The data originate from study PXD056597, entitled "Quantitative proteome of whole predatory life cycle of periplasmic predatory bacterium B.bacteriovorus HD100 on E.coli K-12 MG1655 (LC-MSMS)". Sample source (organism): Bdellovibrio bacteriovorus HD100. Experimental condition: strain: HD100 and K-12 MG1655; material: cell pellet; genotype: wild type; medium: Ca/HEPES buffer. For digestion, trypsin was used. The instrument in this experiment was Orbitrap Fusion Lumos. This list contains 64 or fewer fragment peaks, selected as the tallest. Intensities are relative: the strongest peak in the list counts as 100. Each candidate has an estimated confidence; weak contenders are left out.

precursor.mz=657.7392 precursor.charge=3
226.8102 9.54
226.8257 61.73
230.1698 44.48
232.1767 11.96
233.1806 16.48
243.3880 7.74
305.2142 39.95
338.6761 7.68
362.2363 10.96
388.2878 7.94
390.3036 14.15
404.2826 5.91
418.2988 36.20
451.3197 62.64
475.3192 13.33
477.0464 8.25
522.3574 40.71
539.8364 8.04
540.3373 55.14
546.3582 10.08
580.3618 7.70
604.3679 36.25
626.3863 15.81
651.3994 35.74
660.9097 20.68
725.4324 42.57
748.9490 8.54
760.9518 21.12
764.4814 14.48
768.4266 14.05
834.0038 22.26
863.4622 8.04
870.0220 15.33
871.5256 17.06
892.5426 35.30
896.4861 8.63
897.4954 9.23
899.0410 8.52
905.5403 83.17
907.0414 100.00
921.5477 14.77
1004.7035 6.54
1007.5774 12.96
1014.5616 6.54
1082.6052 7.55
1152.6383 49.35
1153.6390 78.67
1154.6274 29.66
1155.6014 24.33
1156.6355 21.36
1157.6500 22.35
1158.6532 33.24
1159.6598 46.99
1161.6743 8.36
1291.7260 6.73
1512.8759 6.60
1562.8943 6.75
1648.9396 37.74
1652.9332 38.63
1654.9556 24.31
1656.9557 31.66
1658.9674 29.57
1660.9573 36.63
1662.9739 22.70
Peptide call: (tmtpro)-GLGK(tmtpro)DQIEAK(tmtpro) (prob. 0.99)
Mods: a TMTpro tag on the N-terminus, a TMTpro tag on K4 and a TMTpro tag on K10
Monoisotopic mass: 1970.1982 Da
Precursor mass error: -1.2 ppm
Backbone bonds with an ion: 8 of 9
From protein: Spermidine/putrescine transport ATP-binding protein potA (Bd1419, Q6MN44)
Organism: Bdellovibrio bacteriovorus
Peak identities: 451.3197 (y1+ +K(tmtpro)), 522.3574 (y2+ +A), 651.3994 (y3+ +E), 764.4814 (y4+ +I), 892.5426 (y5+ +Q), 1007.5774 (y6+ +D), 748.9490 (y8++ +GK(tmtpro)), 362.2363 (b1+ +(tmtpro)-G), 475.3192 (b2+ +L), 540.3373 (b5++ +GK(tmtpro)D), 604.3679 (b6++ +Q), 660.9097 (b7++ +I), 725.4324 (b8++ +E), 760.9518 (b9++ +A), 305.2142 (cleaved tag)